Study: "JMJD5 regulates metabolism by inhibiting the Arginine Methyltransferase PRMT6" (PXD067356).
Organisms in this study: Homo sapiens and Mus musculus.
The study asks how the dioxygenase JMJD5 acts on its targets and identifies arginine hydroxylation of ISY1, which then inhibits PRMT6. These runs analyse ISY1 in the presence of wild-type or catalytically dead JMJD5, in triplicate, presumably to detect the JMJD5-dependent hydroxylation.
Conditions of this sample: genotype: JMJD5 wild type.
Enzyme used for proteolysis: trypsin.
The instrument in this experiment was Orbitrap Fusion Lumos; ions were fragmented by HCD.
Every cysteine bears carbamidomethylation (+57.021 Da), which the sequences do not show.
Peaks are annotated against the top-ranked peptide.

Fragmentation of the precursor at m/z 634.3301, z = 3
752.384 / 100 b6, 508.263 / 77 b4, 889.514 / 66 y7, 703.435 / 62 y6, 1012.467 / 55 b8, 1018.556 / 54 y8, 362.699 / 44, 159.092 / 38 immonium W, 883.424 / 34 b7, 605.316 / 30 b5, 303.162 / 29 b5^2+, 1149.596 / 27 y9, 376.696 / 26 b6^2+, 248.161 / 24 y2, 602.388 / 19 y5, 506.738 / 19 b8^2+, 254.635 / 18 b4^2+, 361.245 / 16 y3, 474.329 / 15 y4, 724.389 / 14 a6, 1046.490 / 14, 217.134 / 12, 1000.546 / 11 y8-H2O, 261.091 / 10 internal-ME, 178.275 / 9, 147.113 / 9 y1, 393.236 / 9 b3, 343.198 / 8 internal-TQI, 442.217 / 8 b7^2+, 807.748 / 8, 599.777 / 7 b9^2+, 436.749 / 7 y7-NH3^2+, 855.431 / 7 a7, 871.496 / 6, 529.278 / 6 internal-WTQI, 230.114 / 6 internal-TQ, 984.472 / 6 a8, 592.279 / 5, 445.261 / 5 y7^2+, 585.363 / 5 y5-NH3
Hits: {"RHVDPFMEWTQIITK": "99%"}
PTMs: none | Chemical formula: C87H133N23O23S | Calculated monoisotopic mass: 1899.9665 Da | Precursor mass error: +1.0 ppm | Matched intensity: 89% | Cleavages seen: 12 of 14 | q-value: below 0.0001 | Protein: Mediator of RNA polymerase II transcription subunit 12 (MED12, Q93074) | Protein positions: 178-192 | Order taken from the database: R1-V3